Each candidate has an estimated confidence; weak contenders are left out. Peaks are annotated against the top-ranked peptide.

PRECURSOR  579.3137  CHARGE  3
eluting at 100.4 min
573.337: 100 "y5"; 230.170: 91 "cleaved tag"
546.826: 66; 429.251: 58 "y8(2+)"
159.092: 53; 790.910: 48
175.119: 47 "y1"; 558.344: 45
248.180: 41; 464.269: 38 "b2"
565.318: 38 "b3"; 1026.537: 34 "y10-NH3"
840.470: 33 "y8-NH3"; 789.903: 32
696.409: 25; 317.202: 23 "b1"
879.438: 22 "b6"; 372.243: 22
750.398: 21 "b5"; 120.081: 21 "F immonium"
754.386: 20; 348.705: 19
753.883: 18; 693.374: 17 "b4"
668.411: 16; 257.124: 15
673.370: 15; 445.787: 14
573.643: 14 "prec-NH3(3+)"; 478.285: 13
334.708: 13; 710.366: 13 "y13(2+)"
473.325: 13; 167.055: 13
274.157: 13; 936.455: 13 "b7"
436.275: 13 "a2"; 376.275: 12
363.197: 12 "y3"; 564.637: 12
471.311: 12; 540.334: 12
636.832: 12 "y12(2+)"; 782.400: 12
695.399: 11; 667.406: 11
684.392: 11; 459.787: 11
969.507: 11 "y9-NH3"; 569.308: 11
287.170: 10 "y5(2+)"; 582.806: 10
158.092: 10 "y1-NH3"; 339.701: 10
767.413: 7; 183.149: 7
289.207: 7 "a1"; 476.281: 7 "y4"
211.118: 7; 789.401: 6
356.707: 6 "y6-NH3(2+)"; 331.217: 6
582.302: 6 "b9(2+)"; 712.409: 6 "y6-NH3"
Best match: [TMT6plex]-SFTQGEGARPLSTR (confidence 0.99)
Modifications: a TMT 6/10/11-plex tag on the N-terminus
Precursor mass error: -1.3 ppm
Intensity explained: 50%
Cleavages seen: 11 of 13
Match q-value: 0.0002
Taxon: Homo sapiens

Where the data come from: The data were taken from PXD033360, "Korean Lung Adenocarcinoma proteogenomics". The sample was sourced from Homo sapiens. Sample details: material: lung tissue; clinical group: never-smoker lung adenocarcinoma without EGFR or ALK alteration; extract: tryptic peptides, high-pH reversed-phase fraction, global proteome; fraction: 17. Digest: trypsin. Mass spectrometer: Q Exactive. Fragmentation method: HCD.